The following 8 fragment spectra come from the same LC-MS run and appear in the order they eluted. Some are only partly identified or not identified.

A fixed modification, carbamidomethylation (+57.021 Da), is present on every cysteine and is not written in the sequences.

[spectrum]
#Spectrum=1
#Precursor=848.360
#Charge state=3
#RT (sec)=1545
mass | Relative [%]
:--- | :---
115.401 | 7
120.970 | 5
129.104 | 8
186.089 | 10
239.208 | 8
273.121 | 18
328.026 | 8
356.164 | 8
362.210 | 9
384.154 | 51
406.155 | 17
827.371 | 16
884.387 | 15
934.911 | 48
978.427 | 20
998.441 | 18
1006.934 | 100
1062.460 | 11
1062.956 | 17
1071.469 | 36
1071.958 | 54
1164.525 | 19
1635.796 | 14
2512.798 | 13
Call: ESGQEGSTDNDDSSSEKELGETNK
Probability correct: 90%
Taxon: Homo sapiens
Fragment ions: 362.21 y_3; 884.39 y_16++; 934.91 y_17++; 978.43 y_18++; 1006.93 y_19++; 1071.47 y_20++; 129.10 y_1-H2O; 998.44 y_19-NH3++; 1062.46 y_20-H2O++; 1062.96 y_20-NH3++; 384.15 b_4-H2O; 186.09 int. GQ; 273.12 int. SGQ

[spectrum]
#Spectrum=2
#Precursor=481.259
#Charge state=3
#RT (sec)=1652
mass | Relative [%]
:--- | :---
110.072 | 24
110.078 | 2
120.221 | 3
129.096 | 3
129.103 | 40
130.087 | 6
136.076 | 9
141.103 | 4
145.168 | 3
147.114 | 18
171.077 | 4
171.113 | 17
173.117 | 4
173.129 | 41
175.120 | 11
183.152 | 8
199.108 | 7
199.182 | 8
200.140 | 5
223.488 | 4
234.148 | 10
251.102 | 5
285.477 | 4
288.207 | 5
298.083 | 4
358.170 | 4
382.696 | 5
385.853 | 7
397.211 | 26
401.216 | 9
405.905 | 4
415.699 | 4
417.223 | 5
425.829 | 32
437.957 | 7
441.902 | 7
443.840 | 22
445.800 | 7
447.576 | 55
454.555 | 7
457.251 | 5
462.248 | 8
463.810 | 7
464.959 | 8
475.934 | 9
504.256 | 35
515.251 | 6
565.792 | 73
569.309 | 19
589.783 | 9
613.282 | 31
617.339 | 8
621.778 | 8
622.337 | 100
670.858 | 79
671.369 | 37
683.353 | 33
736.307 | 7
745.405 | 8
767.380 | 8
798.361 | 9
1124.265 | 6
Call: TPINRN[Deamidated]QLSQNR
Probability correct: 50%
Competing matches: TPIN[Deamidated]RNQLSQNR - 35%; TPINRNQ[Deamidated]LSQNR - 10%
Taxon: Homo sapiens
Fragment ions, taking the likeliest candidate: 175.12 y_1; 417.22 y_3; 504.26 y_4; 617.34 y_5; 745.41 y_6; 565.79 y_9++; 622.34 y_10++; 670.86 y_11++; 447.58 y_11+++; 199.11 b_2; 171.11 a_2

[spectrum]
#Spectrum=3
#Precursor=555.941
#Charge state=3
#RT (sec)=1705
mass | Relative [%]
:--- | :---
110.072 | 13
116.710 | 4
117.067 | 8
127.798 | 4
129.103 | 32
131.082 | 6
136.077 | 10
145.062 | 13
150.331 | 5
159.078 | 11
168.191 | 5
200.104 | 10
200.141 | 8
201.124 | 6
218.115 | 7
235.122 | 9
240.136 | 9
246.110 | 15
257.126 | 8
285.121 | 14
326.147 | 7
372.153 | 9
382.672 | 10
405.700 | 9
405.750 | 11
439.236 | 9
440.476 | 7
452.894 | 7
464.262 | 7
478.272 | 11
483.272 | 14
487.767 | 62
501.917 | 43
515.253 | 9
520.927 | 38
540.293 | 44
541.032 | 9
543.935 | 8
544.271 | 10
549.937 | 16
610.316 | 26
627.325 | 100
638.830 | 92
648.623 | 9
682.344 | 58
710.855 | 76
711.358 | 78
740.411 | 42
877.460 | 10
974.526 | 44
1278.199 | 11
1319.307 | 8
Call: SGTGSGGSTPHISGPGPGR
Probability correct: 99%
Taxon: Homo sapiens
Fragment ions: 483.27 y_5; 540.29 y_6; 627.33 y_7; 740.41 y_8; 439.24 y_9++; 974.53 y_10; 487.77 y_10++; 610.32 y_13++; 638.83 y_14++; 682.34 y_15++; 710.86 y_16++; 145.06 b_2; 246.11 b_3; 285.12 b_4-H2O; 372.15 b_5-H2O; 117.07 a_2; 218.12 a_3; 549.94 precursor-H2O+++; 131.08 int. GT-CO; 159.08 int. GT; 201.12 int. IS; 235.12 int. PH; 110.07 imm H; 711.36 y_16++ isotope

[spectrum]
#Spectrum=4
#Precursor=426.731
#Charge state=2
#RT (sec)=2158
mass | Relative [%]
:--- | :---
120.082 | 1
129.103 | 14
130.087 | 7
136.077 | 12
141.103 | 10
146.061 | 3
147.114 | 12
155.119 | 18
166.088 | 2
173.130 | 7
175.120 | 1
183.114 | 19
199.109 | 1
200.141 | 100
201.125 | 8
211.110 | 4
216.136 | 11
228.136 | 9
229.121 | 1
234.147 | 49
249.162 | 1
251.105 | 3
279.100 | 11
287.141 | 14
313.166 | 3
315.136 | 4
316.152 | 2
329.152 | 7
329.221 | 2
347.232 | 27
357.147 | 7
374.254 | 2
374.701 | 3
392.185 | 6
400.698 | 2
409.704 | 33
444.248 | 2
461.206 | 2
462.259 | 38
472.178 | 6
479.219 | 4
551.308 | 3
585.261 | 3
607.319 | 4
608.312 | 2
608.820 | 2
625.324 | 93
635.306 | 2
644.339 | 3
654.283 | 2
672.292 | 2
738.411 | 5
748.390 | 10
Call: NIYDISK
Probability correct: 99%
Taxon: Homo sapiens
Fragment ions: 147.11 y_1; 234.15 y_2; 347.23 y_3; 462.26 y_4; 625.32 y_5; 313.17 y_5++; 738.41 y_6; 228.14 b_2; 129.10 y_1-H2O; 130.09 y_1-NH3; 216.14 y_2-H2O; 329.22 y_3-H2O; 444.25 y_4-H2O; 607.32 y_5-H2O; 211.11 b_2-NH3; 200.14 a_2; 173.13 int. IS-CO; 183.11 int. IS-H2O; 201.13 int. IS; 229.12 int. DI; 251.11 int. YD-CO; 279.10 int. YD; 316.15 int. DIS; 392.19 int. IYD; 479.22 int. YDIS; 136.08 imm Y

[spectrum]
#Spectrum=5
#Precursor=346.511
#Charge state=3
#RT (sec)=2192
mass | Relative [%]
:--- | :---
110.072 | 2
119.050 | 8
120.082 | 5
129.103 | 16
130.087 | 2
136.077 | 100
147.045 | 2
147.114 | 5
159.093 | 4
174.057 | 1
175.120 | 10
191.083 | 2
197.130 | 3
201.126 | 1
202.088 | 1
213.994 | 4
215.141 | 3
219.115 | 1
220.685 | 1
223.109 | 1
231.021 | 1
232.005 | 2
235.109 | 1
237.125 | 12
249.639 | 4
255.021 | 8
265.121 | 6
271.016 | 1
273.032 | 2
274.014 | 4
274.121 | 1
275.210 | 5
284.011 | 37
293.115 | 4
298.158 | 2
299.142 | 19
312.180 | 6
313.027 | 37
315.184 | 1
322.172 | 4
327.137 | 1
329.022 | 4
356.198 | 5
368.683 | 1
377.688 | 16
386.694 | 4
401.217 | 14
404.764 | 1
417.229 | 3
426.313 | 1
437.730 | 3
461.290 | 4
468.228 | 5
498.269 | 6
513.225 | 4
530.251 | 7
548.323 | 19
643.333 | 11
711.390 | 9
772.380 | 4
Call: YYYSWKK
Probability correct: 99%
Fragment ions: 147.11 y_1; 275.21 y_2; 461.29 y_3; 548.32 y_4; 711.39 y_5; 356.20 y_5++; 437.73 y_6++; 327.14 b_2; 129.10 y_1-H2O; 130.09 y_1-NH3; 299.14 a_2; 136.08 imm Y; 159.09 imm W

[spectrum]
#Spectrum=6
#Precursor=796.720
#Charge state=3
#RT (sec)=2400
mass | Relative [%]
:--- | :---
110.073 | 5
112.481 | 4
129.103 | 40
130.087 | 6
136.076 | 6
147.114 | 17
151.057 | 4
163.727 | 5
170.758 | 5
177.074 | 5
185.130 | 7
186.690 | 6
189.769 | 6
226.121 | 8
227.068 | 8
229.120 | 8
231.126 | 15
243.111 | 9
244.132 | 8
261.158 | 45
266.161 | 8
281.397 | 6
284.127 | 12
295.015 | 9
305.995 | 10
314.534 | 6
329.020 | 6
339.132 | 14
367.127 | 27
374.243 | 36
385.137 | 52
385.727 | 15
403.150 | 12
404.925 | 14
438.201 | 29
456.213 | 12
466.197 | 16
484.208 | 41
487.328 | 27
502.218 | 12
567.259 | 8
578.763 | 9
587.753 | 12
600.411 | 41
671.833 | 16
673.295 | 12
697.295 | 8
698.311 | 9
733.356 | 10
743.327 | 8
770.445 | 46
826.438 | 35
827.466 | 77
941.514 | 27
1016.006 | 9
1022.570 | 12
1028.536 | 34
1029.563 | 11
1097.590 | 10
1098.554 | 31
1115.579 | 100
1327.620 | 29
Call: EDGTVSTANQNGVSSNGPGEILNK
Probability correct: 90%
Taxon: Homo sapiens
Fragment ions: 147.11 y_1; 261.16 y_2; 374.24 y_3; 487.33 y_4; 770.45 y_7; 385.73 y_7++; 827.47 y_8; 941.51 y_9; 1028.54 y_10; 1115.58 y_11; 403.15 b_4; 502.22 b_5; 129.10 y_1-H2O; 130.09 y_1-NH3; 244.13 y_2-NH3; 1098.55 y_11-NH3; 227.07 b_2-H2O; 385.14 b_4-H2O; 484.21 b_5-H2O; 743.33 b_8-H2O; 243.11 int. NQ; 284.13 int. PGE

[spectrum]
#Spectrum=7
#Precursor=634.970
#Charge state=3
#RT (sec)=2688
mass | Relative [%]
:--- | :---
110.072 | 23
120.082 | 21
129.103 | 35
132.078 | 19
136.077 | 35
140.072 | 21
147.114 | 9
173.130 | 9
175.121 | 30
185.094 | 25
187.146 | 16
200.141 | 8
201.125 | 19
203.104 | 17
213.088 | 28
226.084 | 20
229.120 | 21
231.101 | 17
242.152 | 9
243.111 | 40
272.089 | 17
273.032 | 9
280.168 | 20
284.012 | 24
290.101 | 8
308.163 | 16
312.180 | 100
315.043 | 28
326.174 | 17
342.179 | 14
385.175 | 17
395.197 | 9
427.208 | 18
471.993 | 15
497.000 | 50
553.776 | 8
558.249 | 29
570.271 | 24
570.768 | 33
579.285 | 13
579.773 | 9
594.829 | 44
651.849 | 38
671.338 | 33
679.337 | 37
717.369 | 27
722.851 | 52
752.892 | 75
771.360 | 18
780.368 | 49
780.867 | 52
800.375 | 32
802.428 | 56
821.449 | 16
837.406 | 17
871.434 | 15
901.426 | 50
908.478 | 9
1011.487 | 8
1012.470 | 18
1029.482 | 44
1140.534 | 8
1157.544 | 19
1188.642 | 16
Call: ETLDSSLQQTELMDHR
Probability correct: 99%
Taxon: Homo sapiens
Fragment ions: 175.12 y_1; 312.18 y_2; 427.21 y_3; 558.25 y_4; 671.34 y_5; 800.38 y_6; 901.43 y_7; 1029.48 y_8; 1157.54 y_9; 579.29 y_9++; 679.34 y_11++; 722.85 y_12++; 780.37 y_13++; 231.10 b_2; 1011.49 y_8-H2O; 1012.47 y_8-NH3; 1140.53 y_9-NH3; 570.27 y_9-H2O++; 570.77 y_9-NH3++; 771.36 y_13-H2O++; 213.09 b_2-H2O; 326.17 b_3-H2O; 203.10 a_2; 173.13 int. SL-CO; 201.13 int. SL; 229.12 int. LD; 242.15 int. LQ; 272.09 int. DSS-H2O; 290.10 int. DSS; 110.07 imm H; 780.87 y_13++ isotope

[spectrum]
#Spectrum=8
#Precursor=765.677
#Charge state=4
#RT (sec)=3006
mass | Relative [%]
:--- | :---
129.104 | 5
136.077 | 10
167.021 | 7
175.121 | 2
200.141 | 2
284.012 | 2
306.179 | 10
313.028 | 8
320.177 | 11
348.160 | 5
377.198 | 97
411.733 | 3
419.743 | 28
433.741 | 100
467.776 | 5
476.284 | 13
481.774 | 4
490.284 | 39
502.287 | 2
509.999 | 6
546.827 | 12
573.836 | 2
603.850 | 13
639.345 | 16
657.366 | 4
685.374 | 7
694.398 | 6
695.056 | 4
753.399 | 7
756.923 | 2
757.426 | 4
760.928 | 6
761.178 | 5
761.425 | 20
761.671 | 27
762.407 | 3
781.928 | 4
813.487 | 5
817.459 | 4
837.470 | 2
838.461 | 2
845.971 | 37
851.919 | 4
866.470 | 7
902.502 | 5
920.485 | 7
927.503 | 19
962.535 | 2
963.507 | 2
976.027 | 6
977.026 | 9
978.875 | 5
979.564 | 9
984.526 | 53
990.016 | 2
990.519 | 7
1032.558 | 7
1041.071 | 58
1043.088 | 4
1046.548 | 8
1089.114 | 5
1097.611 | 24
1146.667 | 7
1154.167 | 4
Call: IRMTHNLLLNYGLYRKMEIYRPHK
Probability correct: 90%
Fragment ions: 813.49 y_6; 817.46 y_12++; 845.97 y_13++; 927.50 y_14++; 984.53 y_15++; 1041.07 y_16++; 1097.61 y_17++; 502.29 b_4; 639.35 b_5; 320.18 b_5++; 377.20 b_6++; 866.47 b_7; 433.74 b_7++; 979.56 b_8; 490.28 b_8++; 546.83 b_9++; 603.85 b_10++; 685.37 b_11++; 129.10 y_1-H2O; 1032.56 y_16-NH3++; 962.54 b_8-NH3; 481.77 b_8-NH3++; 761.18 precursor-H2O++++; 761.43 precursor-NH3++++; 136.08 imm Y; 761.67 precursor-NH3++++ isotope

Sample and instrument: Source species: Homo sapiens. Proteins were proteolysed with trypsin. Fragment ions were generated by HCD.